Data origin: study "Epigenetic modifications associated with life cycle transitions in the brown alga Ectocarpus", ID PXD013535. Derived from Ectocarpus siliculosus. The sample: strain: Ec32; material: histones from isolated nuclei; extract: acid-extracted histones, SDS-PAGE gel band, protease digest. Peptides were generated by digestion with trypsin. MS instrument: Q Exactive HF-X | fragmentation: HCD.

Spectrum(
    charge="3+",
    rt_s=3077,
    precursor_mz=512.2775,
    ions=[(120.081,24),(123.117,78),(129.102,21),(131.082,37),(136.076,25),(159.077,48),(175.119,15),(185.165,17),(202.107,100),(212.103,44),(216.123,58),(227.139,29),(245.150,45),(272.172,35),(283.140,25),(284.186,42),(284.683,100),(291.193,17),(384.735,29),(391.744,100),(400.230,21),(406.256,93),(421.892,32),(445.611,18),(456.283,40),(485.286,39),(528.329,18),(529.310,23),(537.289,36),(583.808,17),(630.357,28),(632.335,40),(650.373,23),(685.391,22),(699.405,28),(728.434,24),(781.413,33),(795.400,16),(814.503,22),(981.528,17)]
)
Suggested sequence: SALPNASIMLHQPR
Match confidence: very strong
Alternatives: n/a
Modifications: none
Molecular formula: C66H111N21O19S
Calculated monoisotopic mass: 1533.8086 Da
Precursor mass error: +1.4 ppm
Bond coverage: 10 of 13
Order not shown by the fragments: S1-A2, N5-A6, S7-I8
Interpreted peaks: 131.08 is a2, 159.08 is b2, 175.12 is y1, 272.17 is y2, 283.14 is internal-PNA, 400.23 is y3, 421.89 is y11³⁺, 537.29 is y4, 583.81 is y10²⁺, 632.34 is b12²⁺, 650.37 is y5, 781.41 is y6, 981.53 is y8